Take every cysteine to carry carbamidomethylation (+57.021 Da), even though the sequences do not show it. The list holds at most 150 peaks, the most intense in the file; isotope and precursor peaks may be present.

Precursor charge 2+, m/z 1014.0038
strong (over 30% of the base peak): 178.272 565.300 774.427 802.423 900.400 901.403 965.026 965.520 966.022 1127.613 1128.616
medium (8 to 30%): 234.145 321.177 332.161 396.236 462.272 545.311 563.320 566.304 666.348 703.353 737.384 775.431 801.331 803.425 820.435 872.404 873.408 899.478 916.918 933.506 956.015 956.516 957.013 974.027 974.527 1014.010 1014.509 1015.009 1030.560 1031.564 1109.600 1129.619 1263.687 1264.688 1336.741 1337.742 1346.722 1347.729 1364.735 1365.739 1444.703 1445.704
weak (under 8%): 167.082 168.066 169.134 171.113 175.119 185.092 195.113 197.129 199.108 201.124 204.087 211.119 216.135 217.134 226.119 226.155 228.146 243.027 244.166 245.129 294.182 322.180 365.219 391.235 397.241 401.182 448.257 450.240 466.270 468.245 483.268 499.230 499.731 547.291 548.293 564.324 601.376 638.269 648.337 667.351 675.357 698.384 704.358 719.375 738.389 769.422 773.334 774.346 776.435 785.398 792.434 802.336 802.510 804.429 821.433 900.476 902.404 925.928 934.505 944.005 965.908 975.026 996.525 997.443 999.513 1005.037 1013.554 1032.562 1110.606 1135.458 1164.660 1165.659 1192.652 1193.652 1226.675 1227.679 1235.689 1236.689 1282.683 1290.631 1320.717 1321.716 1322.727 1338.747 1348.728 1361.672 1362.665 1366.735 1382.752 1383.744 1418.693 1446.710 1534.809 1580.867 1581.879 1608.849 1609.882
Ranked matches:
#1 ARVS[Phospho]SGYVPPPVATPFSSK [moderate, 70%]
#2 ARVSS[Phospho]GYVPPPVATPFSSK [very weak, 25%]
Neutral mass: 2025.993 Da
Peaks accounted for for the first candidate: 965.520 parent-H3PO4++ isotope, 1127.613 y11, 565.300 y5, 802.423 b8-H3PO4, 900.400 b8, 1128.616 y11 isotope, 965.026 parent-H3PO4++, 966.022 parent-H3PO4++ 2nd isotope, 901.403 b8 isotope, 1014.509 parent++ isotope, 803.425 b8-H3PO4 isotope, 321.177 y3, 1364.735 b14-H3PO4, 1030.560 y10, 566.304 y5 isotope, 872.404 a8, 666.348 y6, 1129.619 y11 2nd isotope, 1365.739 b14-H3PO4 isotope, 801.331 b7, 737.384 y7, 933.506 y9, 899.478 b9-H3PO4, 1014.010 parent++, 703.353 b7-H3PO4, 1015.009 parent++ 2nd isotope, 396.236 b4-H3PO4, 1109.600 y11-H2O, 563.320 internal PPPVAT, 234.145 y2, 1031.564 y10 isotope, 1445.704 b14-H2O isotope, 1263.687 b13-H3PO4, 332.161 internal PFS, 462.272 internal PPPVA, 1264.688 b13-H3PO4 isotope, 1444.703 b14-H2O, 873.408 a8 isotope, 1110.606 y11-H2O isotope, 391.235 internal VPPP, 547.291 y5-H2O, 245.129 internal PF, 902.404 b8 2nd isotope, 667.351 y6 isotope, 773.334 a7, 1366.735 b14-H3PO4 2nd isotope, 934.505 y9 isotope, 1193.652 b12-H3PO4 isotope, 802.336 b7 isotope, 468.245 y4, 211.119 b2-NH3, 483.268 b5-H3PO4, 1192.652 b12-H3PO4, 804.429 b8-H3PO4 2nd isotope, 228.146 b2, 217.134 internal PF-CO, 648.337 y6-H2O, 738.389 y7 isotope, 365.219 internal PPVA, 900.476 b9-H3PO4 isotope, 719.375 y7-H2O, 1290.631 b12, 466.270 internal PPVAT, 774.346 a7 isotope, 171.113 internal VA, 450.240 y4-H2O, 548.293 y5-H2O isotope, 1361.672 b13, 1608.849 b16-H3PO4, 1032.562 y10 2nd isotope, 1227.679 y12 isotope, 199.108 internal TP, 195.113 internal PP, 638.269 b6, 197.129 internal VP, 1226.675 y12, 704.358 b7-H3PO4 isotope, 1446.710 b14-H2O 2nd isotope, 397.241 b4-H3PO4 isotope, 564.324 internal PPPVAT isotope, 1362.665 b13 isotope, 996.525 b10-H3PO4, 216.135 y2-H2O, 997.443 b9, 499.230 b9++, 169.134 internal VP-CO, 499.731 b9++ isotope, 322.180 y3 isotope, 294.182 internal VPP

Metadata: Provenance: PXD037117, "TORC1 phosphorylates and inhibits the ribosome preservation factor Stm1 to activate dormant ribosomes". Organisms in this study: Saccharomyces cerevisiae and Homo sapiens. Experimental condition: extract: phosphopeptides (Fe(III)-IMAC enrichment). MS instrument: Orbitrap Fusion Lumos.